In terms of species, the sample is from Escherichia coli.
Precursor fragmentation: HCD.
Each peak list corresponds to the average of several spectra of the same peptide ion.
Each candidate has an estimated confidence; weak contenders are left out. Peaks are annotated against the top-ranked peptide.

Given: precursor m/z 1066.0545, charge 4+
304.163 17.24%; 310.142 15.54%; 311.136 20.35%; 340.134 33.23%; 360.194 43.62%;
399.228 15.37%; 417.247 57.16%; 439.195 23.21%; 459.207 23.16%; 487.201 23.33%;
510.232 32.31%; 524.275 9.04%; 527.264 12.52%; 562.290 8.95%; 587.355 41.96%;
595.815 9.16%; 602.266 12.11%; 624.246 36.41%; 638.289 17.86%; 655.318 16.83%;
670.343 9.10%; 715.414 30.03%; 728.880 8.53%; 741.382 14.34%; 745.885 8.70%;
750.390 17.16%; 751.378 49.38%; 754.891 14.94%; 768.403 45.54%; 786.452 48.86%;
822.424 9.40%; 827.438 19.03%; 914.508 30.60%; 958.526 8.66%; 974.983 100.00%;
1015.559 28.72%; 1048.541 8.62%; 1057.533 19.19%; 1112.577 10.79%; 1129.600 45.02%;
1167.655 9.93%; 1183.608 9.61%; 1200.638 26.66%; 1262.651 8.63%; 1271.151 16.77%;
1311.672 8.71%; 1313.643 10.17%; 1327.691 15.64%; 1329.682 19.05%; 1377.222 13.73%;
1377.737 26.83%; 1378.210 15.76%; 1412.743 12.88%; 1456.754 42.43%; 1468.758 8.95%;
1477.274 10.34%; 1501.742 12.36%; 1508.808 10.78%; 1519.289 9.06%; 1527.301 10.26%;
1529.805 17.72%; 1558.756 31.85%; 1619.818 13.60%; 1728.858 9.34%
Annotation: y2 = 304.163 | b3-NH3 = 311.136 | y3 = 417.247 | b4-NH3 = 439.195 | b5-NH3 = 510.232 | b5 = 527.264 | y5 = 587.355 | b6-NH3 = 638.289 | b6 = 655.318 | int(PETITQ) = 670.343 | y6 = 715.414 | b7-H2O = 750.390 | b7 = 768.403 | y7 = 786.452 | y8 = 914.508 | b18-H2O(2+) = 958.526 | y9 = 1015.559 | y10-NH3 = 1112.577 | y10 = 1129.600 | y11-NH3 = 1183.608 | y11 = 1200.638 | y24(2+) = 1271.151 | y12-H2O = 1311.672 | y25(2+) = 1327.691 | y12 = 1329.682 | y26(2+) = 1377.222 | y26(2+) iso1 = 1377.737 | y27(2+) = 1412.743 | y14 = 1501.742 | y29(2+) = 1527.301 | y15 = 1558.756 | y17 = 1728.858
Potential peptides:
1. QQAQAQLPETITQAVIGRPINFQGLGGDEANTQAQGILER: high, 99%
Molecular formula: C182H298N56O62
Calculated monoisotopic mass: 4260.1887 Da
Explained intensity: 53%
Order not fixed by the main ion series: Q1-A5, P8-I11, T12-Q13, G17-Q23, G24-L25, G27-D28, G36-I37, E39-R40